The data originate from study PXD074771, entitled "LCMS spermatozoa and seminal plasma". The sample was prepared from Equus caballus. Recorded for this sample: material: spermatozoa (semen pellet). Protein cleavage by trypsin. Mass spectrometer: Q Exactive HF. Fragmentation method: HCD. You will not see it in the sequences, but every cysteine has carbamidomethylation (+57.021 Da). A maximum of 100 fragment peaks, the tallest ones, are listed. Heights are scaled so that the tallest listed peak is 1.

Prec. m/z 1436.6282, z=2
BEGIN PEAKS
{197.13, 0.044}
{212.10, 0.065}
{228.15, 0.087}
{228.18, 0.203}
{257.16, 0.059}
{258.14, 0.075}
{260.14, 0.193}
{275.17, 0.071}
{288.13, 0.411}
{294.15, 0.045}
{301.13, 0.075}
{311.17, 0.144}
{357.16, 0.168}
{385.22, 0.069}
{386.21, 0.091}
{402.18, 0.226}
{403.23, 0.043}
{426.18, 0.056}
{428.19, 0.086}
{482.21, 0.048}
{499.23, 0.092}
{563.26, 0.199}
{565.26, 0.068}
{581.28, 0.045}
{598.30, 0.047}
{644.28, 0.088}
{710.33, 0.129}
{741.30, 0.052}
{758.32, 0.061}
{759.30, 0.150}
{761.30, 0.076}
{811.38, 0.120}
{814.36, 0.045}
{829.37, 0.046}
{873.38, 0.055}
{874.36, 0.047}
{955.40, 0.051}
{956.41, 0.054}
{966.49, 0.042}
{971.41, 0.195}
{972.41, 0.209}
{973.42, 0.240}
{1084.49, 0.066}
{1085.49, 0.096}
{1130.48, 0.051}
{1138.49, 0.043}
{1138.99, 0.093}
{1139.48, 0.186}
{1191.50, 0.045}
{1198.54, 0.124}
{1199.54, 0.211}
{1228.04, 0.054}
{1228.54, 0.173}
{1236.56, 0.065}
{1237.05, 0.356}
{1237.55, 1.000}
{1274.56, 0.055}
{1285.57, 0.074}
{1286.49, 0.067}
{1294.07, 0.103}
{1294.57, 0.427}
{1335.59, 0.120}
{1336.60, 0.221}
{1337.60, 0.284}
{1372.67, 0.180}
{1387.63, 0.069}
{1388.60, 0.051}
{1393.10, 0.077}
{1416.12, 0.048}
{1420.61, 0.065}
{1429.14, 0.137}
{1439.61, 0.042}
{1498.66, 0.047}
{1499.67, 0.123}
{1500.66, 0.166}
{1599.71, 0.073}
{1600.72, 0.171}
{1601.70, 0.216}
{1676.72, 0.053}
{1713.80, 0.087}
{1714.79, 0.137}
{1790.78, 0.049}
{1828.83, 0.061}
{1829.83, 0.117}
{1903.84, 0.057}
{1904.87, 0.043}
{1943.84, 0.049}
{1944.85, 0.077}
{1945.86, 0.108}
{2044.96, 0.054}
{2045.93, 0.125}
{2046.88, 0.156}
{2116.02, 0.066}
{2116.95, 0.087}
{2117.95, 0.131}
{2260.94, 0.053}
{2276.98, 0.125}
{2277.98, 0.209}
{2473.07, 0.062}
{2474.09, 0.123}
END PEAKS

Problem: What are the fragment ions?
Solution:
275.17  y2 +QK
403.23  y3 +Q
563.26  y4 +C
710.33  y5 +F
811.38  y6 +T
971.41  y7 +C
1084.49  y8 +I
1198.54  y9 +N
1335.59  y10 +H
1498.66  y11 +Y
1599.71  y12 +T
288.13  b2 +TW
402.18  b3 +N
499.23  b4 +P
598.30  b5 +V
758.32  b6 +C
829.37  b7 +A
257.16  y2-18
258.14  y2-17
385.22  y3-18
386.21  y3-17
482.21  b4-17
581.28  b5-17
741.30  b6-17
260.14  a2
311.17  internal NPV
357.16  internal PVC
428.19  internal PVCA
644.28  internal PVCATD
972.41  y7 iso1
973.42  y7 iso2

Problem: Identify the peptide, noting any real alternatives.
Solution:
1) TWNPVCATDDITYHNICTFCQQK [99%]

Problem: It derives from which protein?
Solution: Kazal-like domain-containing protein (LOC106781590, A0A3Q2I1A3), residues 131 to 153.

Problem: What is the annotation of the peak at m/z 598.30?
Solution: The ion b5 gives the peak at m/z 598.30; it corresponds to the first 5 residues (TWNPV), charge 1+.

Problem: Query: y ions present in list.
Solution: y2, y3, y4, y5, y6, y7, y8, y9, y10, y11 and y12.

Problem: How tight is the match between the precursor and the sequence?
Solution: We calculate m/z 1436.6280, so the error is +0.1 ppm.